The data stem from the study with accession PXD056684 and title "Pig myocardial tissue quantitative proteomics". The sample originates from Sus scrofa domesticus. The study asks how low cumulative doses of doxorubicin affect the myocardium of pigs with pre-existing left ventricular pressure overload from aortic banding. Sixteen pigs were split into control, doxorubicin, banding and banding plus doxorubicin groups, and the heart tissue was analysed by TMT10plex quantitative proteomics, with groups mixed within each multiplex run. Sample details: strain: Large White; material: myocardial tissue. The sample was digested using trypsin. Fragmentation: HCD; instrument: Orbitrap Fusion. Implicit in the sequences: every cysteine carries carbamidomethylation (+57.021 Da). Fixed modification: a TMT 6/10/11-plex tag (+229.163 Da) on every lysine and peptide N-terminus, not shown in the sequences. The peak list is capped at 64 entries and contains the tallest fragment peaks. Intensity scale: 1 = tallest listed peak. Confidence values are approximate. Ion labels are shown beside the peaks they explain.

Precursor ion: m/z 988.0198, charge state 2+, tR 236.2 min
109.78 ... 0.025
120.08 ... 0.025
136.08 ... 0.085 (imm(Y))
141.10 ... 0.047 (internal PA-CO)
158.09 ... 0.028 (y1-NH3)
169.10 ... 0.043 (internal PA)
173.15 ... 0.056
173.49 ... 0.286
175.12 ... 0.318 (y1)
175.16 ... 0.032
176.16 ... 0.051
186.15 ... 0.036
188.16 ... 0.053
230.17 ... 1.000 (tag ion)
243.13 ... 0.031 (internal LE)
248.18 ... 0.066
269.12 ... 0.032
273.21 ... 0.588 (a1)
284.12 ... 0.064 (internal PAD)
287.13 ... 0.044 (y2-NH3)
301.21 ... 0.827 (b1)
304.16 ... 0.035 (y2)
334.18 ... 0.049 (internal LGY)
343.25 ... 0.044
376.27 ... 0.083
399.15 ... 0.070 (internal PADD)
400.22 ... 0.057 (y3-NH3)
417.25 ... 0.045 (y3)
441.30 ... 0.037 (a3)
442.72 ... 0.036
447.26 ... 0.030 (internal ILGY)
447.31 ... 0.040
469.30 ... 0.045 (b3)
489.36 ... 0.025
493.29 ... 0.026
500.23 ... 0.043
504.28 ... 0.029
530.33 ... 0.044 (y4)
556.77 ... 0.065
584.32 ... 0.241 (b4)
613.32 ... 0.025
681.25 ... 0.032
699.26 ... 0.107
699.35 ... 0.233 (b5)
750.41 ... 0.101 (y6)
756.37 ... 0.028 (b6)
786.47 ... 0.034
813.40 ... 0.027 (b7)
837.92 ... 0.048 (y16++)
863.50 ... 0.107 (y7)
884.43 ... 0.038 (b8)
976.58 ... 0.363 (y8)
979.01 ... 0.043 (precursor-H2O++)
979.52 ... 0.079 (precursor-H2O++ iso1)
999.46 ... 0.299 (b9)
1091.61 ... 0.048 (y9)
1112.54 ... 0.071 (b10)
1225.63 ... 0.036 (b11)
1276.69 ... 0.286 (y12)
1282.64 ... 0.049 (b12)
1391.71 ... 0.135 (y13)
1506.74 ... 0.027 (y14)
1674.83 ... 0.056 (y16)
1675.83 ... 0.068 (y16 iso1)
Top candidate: APADDGGADILGYILER, 0.99
Calculated monoisotopic mass: 1974.0261 Da; Precursor mass error: -0.5 ppm; Matched intensity: 82%; Bond coverage: 15 of 16